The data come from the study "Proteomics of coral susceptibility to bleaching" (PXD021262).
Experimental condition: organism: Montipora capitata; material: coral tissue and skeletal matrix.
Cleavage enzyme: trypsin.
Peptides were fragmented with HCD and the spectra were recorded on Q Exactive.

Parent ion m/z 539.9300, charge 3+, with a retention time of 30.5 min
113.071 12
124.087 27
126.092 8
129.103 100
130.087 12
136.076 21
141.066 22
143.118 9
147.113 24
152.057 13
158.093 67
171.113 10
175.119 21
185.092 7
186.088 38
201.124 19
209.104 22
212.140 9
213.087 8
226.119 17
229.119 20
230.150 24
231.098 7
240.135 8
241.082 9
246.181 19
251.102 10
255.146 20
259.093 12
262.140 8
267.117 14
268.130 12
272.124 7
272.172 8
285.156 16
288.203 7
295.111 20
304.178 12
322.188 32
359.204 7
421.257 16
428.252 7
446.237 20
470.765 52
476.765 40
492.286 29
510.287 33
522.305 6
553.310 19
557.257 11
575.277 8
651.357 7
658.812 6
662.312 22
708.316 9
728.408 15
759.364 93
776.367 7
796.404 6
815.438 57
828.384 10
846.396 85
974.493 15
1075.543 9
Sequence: not identified
Neutral mass: 1616.768 Da